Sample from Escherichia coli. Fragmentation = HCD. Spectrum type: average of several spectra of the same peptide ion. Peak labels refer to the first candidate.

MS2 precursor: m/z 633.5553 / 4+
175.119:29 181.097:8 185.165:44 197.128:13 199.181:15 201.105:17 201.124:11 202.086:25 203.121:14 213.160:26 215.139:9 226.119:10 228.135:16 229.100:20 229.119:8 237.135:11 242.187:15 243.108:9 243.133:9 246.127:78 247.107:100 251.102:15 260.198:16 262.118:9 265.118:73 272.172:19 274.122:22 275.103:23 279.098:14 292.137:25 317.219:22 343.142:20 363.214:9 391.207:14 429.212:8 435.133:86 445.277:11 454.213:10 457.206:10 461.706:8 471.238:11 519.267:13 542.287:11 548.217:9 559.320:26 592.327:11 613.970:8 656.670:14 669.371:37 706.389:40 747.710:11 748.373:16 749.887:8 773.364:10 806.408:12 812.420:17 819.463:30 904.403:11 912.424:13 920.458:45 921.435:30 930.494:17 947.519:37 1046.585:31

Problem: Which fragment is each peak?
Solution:
y2	260.198
y3	317.219
y4	445.277
y5	559.320
y6	706.389
y7	819.463
y10(2+)	592.327
y12(2+)	669.371
y14(2+)	806.408
b2	275.103
b3	435.133
b4	548.217
b6	773.364
y2-H2O	242.187
y5-NH3	542.287
y8-NH3	930.494
b15-H2O(2+)	904.403
a2	247.107
internal PGH	292.137
internal PGHV	391.207
internal PGHVQ	519.267

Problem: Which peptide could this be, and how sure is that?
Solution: E(pyro)YC(cam)IKPM(ox)NC(cam)PGHVQIFNQGLK [very high, 99%]

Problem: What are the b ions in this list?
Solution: b2, b3, b4 and b6.